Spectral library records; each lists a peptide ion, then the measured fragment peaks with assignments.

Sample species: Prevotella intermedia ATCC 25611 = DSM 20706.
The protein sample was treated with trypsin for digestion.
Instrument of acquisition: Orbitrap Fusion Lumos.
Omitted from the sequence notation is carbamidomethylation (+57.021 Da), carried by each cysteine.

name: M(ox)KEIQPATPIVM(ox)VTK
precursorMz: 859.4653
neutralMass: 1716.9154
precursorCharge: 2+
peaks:
129.102,280 [y(1)-H2O]
147.113,113 [y(1)]
184.108,135
212.139,243 [b(2)-CH4SO]
248.160,203 [y(2)]
276.138,527 [b(2)]
323.172,181
341.182,190 [b(3)-CH4SO]
347.228,161 [y(3)]
353.183,125 [int(EIQ-H2O)]
371.193,202 [int(EIQ)]
387.170,280 [b(3)-H2O]
397.171,126
399.225,146
405.180,682 [b(3)]
430.266,137 [y(4)-CH4SO]
490.267,123 [a(4)]
494.265,115 [y(4)]
498.254,113
518.264,312 [b(4)]
529.331,136 [y(5)-CH4SO]
556.318,136 [int(PIVM(ox)V)]
593.333,168 [y(5)]
629.298,122 [b(5)-NH3]
646.324,323 [b(5)]
739.471,307 [y(7)-CH4SO]
795.965,142
797.340,122
803.472,401 [y(7)]
827.464,118 [precursor-CH4SO 2+]
827.968,167 [precursor-CH4SO 2+ iso1]
842.462,545
1008.608,685 [y(10)-CH4SO]
1054.589,116 [y(10)-H2O]
1072.607,1000 [y(10)]
1119.645,139
1182.654,133 [y(11)-H2O]
1183.642,231 [y(11)-NH3]
1216.572,218
1313.751,158 [y(12)]
Est. probability: 0.99